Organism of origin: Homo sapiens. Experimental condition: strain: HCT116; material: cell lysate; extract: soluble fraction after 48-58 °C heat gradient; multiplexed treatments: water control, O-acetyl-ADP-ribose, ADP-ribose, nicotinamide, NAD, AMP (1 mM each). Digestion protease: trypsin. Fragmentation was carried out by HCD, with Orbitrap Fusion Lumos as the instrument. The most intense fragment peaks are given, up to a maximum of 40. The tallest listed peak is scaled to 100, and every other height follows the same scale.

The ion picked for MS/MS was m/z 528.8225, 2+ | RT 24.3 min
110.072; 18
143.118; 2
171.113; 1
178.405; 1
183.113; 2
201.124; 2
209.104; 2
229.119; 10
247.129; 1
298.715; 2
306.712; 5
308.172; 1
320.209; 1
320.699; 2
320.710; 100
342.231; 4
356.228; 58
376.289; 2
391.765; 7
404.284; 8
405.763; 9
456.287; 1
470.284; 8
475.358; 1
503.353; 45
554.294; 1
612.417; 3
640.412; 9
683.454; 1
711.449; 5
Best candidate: (tmtpro)-VVHAVEV
How sure: secure, 98%
Formula: C42[13C]7H82N10[15N]2O13; Mass error: +0.4 ppm; Cleavages seen: 6 of 6; Order not shown by the fragments: none
Peak assignments:
y2 247.129
y5 554.294
b1 404.284
b2 503.353
b3 640.412
b4 711.449
b4++ 356.228
b5++ 405.763
b6++ 470.284
y2-H2O 229.119
a1 376.289
a2 475.358
a3 612.417
a4 683.454
int(AV-CO) 143.118
int(AV) 171.113
int(HA) 209.104
int(VHA) 308.172
Imm-H 110.072